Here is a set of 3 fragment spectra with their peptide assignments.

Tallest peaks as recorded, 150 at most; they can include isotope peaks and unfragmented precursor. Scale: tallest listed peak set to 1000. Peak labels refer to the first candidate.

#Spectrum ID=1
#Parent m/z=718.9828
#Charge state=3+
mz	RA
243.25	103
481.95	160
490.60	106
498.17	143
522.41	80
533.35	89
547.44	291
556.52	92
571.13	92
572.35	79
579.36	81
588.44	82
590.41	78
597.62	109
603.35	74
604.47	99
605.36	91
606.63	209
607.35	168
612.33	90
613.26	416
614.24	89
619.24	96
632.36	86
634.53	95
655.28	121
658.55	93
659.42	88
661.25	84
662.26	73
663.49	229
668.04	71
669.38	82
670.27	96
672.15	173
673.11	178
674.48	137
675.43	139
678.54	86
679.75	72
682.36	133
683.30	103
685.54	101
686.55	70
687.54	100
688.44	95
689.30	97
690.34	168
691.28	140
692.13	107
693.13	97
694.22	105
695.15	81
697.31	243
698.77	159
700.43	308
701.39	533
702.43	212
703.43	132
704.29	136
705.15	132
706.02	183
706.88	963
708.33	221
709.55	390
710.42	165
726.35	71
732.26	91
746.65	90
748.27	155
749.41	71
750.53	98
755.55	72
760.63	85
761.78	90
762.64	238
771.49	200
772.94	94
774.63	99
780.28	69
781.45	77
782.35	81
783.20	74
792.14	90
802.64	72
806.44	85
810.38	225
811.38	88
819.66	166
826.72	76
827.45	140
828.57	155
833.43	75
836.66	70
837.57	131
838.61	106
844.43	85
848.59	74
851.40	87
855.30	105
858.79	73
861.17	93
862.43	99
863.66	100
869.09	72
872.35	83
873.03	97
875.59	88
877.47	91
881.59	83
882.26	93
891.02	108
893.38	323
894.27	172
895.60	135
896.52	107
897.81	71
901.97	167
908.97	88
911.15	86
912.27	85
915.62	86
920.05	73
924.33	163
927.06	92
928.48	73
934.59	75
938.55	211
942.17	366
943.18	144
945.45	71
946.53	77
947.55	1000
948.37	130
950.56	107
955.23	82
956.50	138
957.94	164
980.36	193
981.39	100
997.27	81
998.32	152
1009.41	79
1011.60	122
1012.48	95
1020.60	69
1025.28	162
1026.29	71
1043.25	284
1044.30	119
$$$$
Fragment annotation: 243.25 b2, 498.17 y4, 522.41 y9++, 556.52 b10++, 613.26 y5, 614.24 y5 isotope, 726.35 y6, 771.49 b14++, 810.38 b7, 811.38 b7 isotope, 827.45 y7, 893.38 b8-H2O, 894.27 b8-H2O isotope, 942.17 y8, 943.18 y8 isotope, 956.50 y17++
Interpretation: IEGYEAFTSLTDTLDSC[+45.9877]DK at M+1
Probability correct: 99%
PTMs: methylthio (MMTS) blocking on C17; Calculated mass: 2152.9181 Da; Matched intensity: 14%; Organism: Bemisia tabaci; Measured neutral mass: 2153.927 Da (M+1 peak)

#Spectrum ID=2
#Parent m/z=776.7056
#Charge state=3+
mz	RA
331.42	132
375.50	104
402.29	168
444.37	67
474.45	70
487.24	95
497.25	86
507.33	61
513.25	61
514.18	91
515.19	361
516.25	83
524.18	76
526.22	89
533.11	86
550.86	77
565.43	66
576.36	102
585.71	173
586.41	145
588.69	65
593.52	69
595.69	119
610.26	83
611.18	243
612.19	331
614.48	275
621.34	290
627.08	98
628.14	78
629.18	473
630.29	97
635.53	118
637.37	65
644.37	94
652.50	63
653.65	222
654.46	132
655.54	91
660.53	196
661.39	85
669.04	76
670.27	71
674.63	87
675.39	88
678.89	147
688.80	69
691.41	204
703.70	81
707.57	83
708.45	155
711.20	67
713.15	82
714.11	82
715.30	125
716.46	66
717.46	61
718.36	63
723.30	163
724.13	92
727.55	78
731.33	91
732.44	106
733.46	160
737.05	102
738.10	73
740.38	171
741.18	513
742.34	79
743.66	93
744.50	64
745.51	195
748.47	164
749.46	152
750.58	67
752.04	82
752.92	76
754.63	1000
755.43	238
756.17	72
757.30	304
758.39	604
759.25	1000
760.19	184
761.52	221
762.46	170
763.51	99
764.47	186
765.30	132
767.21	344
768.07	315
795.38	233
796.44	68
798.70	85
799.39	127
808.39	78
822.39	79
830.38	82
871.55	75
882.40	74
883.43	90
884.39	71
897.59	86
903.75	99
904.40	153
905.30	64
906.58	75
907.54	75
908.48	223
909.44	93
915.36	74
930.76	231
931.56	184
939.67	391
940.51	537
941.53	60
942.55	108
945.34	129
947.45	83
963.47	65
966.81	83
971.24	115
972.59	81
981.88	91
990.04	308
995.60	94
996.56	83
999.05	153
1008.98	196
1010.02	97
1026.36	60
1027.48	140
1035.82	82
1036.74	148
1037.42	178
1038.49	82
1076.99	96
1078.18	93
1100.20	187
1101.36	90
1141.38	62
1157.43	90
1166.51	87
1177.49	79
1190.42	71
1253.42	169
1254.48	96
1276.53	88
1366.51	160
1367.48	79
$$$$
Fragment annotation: 444.37 y4, 515.19 y5, 516.25 y5 isotope, 550.86 b8++, 585.71 y11++, 586.41 y6, 614.48 y12++, 678.89 y13++, 715.30 y7, 716.46 y7 isotope, 808.39 b6, 830.38 y8, 871.55 b14++, 942.55 b16++, 945.34 y9, 990.04 b17-H2O++, 999.05 b17++, 1027.48 b18++, 1076.99 b19++, 1157.43 b9
Interpretation: YRVEM[+15.9949]LYEGPQDDEAALGVR at M+1
Probability correct: 99%
PTMs: oxidation on M5; Calculated mass: 2326.0900 Da; Matched intensity: 13%; Measured neutral mass: 2327.095 Da (M+1 peak)

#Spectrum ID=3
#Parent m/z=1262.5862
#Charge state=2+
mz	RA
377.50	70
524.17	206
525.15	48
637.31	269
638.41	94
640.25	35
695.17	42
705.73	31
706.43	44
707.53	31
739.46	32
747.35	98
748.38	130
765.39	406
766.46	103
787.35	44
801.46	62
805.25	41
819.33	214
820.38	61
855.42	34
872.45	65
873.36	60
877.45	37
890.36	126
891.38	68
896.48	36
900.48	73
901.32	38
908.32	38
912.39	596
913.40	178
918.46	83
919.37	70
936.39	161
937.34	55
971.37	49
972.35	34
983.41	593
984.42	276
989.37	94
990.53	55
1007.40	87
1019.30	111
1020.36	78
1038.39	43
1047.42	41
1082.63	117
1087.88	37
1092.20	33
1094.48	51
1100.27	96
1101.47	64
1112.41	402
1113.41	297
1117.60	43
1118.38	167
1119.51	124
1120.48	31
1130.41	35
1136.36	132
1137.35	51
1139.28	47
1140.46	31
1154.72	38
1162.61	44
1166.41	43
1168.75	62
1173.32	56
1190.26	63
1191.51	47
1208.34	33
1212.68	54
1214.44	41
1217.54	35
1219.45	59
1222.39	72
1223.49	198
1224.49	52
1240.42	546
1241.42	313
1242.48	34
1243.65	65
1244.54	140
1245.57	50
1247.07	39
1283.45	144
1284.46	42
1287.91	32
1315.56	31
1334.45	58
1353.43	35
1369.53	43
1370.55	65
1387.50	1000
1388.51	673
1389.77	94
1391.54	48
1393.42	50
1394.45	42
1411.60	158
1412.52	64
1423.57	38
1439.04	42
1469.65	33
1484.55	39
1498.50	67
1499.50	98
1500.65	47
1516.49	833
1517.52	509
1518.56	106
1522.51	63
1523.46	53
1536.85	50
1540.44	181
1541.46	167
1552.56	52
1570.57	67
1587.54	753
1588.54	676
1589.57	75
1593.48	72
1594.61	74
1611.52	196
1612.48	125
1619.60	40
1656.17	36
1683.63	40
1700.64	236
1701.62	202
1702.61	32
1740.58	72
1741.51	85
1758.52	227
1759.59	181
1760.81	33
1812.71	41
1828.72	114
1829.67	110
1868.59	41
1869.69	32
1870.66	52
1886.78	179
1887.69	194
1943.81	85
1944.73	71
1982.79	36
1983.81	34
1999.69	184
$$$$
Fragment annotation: 524.17 y4, 525.15 y4 isotope, 637.31 y5, 638.41 y5 isotope, 695.17 b6, 747.35 y6-H2O, 765.39 y6, 766.46 y6 isotope, 805.25 b7-H2O, 908.32 a8, 912.39 y7, 913.40 y7 isotope, 936.39 b8, 937.34 b8 isotope, 983.41 y8, 984.42 y8 isotope, 989.37 b9-H2O, 990.53 b9-H2O isotope, 1007.40 b9, 1112.41 y9, 1113.41 y9 isotope, 1118.38 b10-H2O, 1119.51 b10-H2O isotope, 1136.36 b10, 1137.35 b10 isotope, 1222.39 y10-H2O, 1223.49 y10-NH3, 1224.49 y10-NH3 isotope, 1240.42 y10, 1241.42 y10 isotope, 1283.45 b11, 1284.46 b11 isotope, 1369.53 y11-H2O, 1370.55 y11-NH3, 1387.50 y11, 1388.51 y11 isotope, 1393.42 b12-H2O, 1411.60 b12, 1412.52 b12 isotope, 1498.50 y12-H2O, 1499.50 y12-NH3, 1500.65 y12-NH3 isotope, 1516.49 y12, 1517.52 y12 isotope, 1522.51 b13-H2O, 1540.44 b13, 1541.46 b13 isotope, 1570.57 y13-NH3, 1587.54 y13, 1588.54 y13 isotope, 1593.48 b14-H2O, 1611.52 b14, 1612.48 b14 isotope, 1683.63 y14-NH3, 1700.64 y14, 1701.62 y14 isotope, 1740.58 b15-H2O, 1741.51 b15-NH3, 1758.52 b15, 1759.59 b15 isotope, 1828.72 y15, 1829.67 y15 isotope, 1868.59 b16-H2O, 1886.78 b16, 1887.69 b16 isotope, 1943.81 y16, 1944.73 y16 isotope, 1982.79 b17-NH3, 1983.81 b17-NH3 isotope, 1999.69 b17
Interpretation: VSYTEDQLAEFQEAFQLFDSR at M+1
Probability correct: 99%
PTMs: none; Calculated mass: 2522.1601 Da; Matched intensity: 76%; Organism: Bemisia tabaci; Measured neutral mass: 2523.158 Da (M+1 peak)

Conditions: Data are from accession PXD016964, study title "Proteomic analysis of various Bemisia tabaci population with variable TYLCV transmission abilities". Source species: Bemisia tabaci. Adults ground in liquid nitrogen, TCA-acetone precipitation, urea solubilisation, DTT reduction, MMTS blocking, trypsin digestion, SPE desalting; nanoLC C18 on LTQ Orbitrap Velos, top-10 DDA, triplicate injections with blanks. Conditions of this sample: material: whole adult insects; medium: cotton seedlings. For digestion, trypsin was used. The data come from LTQ Orbitrap Velos. The fragment scans are low resolution (about ±0.5 m/z).